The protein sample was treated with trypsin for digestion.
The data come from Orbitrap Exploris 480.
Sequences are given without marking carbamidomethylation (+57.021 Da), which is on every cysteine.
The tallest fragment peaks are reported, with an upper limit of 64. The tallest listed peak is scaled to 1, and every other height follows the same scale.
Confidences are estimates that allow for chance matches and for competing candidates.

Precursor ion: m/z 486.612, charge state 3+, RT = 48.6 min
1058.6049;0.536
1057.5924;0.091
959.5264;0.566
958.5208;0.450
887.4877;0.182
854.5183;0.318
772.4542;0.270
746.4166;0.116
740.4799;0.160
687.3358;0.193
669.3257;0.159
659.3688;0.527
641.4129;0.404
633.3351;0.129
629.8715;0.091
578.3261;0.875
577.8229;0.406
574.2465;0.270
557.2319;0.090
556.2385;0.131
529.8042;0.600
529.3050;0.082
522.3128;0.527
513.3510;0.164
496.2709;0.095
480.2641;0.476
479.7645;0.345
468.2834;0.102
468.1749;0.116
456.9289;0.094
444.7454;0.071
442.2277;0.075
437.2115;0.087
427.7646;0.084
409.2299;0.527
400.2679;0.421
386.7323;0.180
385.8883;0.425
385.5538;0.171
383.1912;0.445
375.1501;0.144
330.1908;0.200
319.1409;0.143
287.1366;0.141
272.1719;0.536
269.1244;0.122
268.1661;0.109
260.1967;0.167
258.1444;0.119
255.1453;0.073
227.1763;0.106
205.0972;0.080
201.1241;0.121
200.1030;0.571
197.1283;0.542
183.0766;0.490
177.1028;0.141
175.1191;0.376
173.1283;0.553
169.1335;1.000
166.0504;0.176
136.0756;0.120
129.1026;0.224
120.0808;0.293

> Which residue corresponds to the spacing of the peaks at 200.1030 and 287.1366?
The residue matching the gap of 87.0336 is serine (S), residue mass 87.0320.

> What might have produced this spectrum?
AQSIGFNVQIPKR
Conf.: firm

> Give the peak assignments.
175.1191 -> y1 +R; 400.2679 -> y3 +PK; 513.3510 -> y4 +I; 641.4129 -> y5 +Q; 740.4799 -> y6 +V; 854.5183 -> y7 +N; 427.7646 -> y7++; 1058.6049 -> y9 +GF; 529.8042 -> y9++; 629.8715 -> y11++ +SI; 200.1030 -> b2 +AQ; 287.1366 -> b3 +S; 183.0766 -> b2-NH3; 269.1244 -> b3-H2O; 383.1912 -> b4-NH3; 258.1444 -> internal-SIG; 319.1409 -> internal-GFN; 120.0808 -> F immonium

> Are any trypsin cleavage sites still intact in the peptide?
1, namely after K12.

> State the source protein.
Inter-alpha-trypsin inhibitor heavy chain 2 (itih2, A0A8C4NZU9), residues 108 to 120.

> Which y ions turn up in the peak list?
y1, y3, y4, y5, y6, y7, y9 and y11.

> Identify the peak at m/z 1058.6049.
The signal at m/z 1058.6049 corresponds to y9, namely the last 9 residues (GFNVQIPKR), charge 1+.